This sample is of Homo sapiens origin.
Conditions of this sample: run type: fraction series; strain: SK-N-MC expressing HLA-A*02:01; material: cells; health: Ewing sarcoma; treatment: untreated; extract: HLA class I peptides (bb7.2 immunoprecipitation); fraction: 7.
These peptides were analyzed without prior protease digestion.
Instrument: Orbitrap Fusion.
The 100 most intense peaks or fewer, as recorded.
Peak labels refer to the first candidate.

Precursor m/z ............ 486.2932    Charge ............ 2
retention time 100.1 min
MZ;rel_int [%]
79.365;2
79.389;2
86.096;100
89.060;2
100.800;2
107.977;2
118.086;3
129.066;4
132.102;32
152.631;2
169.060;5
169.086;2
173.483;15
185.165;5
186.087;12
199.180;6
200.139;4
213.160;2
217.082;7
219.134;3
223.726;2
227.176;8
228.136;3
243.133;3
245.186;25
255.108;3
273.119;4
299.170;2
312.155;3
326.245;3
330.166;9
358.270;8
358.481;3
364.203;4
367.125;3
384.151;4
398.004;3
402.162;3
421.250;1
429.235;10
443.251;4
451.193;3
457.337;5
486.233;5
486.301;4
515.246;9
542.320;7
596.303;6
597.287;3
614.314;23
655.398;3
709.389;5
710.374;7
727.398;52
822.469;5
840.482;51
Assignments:
86.096	imm(L/I)
132.102	y1
169.060	b2-NH3
185.165	IV-CO internal
186.087	b2
213.160	IV internal
217.082	SE internal
227.176	y2-H2O
243.133	EI internal
245.186	y2
255.108	b3-H2O
273.119	b3
312.155	SEI-H2O internal
326.245	IVI internal
330.166	SEI internal
358.270	y3
384.151	b4-H2O
402.162	b4
429.235	SEIV internal
457.337	y4
515.246	b5
596.303	b6-H2O
597.287	b6-NH3
614.314	b6
709.389	b7-H2O
710.374	b7-NH3
727.398	b7
822.469	b8-H2O
840.482	b8
Likeliest peptide: GQSEIVILL - 0.99
Molecular formula: C44H78N10O14 | Theoretical neutral mass: 970.5699 Da | Error: +2.0 ppm | Share of listed intensity explained: 81% | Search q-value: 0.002 | Protein match: Zinc finger FYVE domain-containing protein 9 (ZFYVE9, O95405) | Precursor neutral mass: 970.572 Da